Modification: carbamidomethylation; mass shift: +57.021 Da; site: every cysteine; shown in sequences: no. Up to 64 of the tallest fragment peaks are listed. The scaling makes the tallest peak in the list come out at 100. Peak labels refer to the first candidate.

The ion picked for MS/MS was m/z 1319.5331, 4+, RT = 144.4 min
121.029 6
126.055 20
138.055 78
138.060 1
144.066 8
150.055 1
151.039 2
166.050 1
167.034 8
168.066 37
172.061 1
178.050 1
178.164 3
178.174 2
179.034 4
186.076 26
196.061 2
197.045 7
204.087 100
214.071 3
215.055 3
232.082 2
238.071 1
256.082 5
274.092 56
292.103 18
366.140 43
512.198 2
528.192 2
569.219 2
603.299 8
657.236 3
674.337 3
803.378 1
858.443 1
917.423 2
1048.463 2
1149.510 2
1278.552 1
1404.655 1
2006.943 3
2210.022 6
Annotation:
603.299  y5
674.337  y6 +A
803.378  y7 +E
917.423  y8 +N
1048.463  y9 +M
1149.510  y10 +T
1278.552  y11 +E
858.443  b8
1404.655  b13
138.055  oxonium HexNAc fragment
144.066  oxonium HexNAc fragment
168.066  oxonium HexNAc-2H2O
186.076  oxonium HexNAc-H2O
204.087  oxonium HexNAc
274.092  oxonium NeuAc-H2O
292.103  oxonium NeuAc
366.140  oxonium HexHexNAc
512.198  oxonium HexHexNAcFuc
528.192  oxonium Hex2HexNAc
657.236  oxonium HexHexNAcNeuAc
2006.943  Y0
2210.022  Y1
Likeliest peptide: AVISMLNETMNEAPEETK, glycosylated (about 3268 Da of glycan, composition uncertain), probability 0.90

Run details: The digestion used trypsin. The mass spectrometer used was Orbitrap Fusion Lumos, with HCD as the fragmentation method.